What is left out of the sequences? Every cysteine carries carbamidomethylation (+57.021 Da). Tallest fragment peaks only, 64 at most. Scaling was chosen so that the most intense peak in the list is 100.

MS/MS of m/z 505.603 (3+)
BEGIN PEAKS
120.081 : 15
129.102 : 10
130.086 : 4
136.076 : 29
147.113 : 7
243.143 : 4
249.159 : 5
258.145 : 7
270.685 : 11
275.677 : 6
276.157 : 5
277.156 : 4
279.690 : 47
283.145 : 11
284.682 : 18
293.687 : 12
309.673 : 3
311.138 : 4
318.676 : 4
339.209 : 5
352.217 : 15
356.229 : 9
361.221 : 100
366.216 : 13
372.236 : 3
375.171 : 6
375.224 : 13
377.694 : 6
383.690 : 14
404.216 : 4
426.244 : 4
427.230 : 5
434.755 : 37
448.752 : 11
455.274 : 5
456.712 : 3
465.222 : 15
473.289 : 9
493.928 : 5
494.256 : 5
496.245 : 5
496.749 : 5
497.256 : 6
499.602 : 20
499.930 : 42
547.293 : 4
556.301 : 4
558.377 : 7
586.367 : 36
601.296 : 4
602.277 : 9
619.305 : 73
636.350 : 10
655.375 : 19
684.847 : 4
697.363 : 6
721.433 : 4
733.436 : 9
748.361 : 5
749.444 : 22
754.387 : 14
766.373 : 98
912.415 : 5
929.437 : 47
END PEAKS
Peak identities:
147.113 → y1
276.157 → y2
404.216 → y3
619.305 → y5
766.373 → y6
383.690 → y6++
929.437 → y7
465.222 → y7++
372.236 → b3
586.367 → b5
293.687 → b5++
448.752 → b7++
556.301 → b9++
684.847 → b11++
129.102 → y1-H2O
130.086 → y1-NH3
258.145 → y2-H2O
601.296 → y5-H2O
602.277 → y5-NH3
748.361 → y6-H2O
912.415 → y7-NH3
456.712 → y7-NH3++
455.274 → b4-H2O
284.682 → b5-H2O++
366.216 → b6-H2O++
547.293 → b9-H2O++
499.602 → prec-H2O+++
499.930 → prec-NH3+++
249.159 → LY-CO internal
277.156 → LY internal
283.145 → YF-CO internal
311.138 → YF internal
120.081 → F immonium
136.076 → Y immonium
Candidate: RKSTLYFNTQEK - 99%
Share of listed intensity explained: 58% | Cleavages seen: 7 of 11 | Observed mass: 1513.787 Da | Order not fixed by the main ion series: R1-S3, T4-L5, N8-T9

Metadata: MS2 fragmentation method: HCD. These are synthetic peptides, not a digest.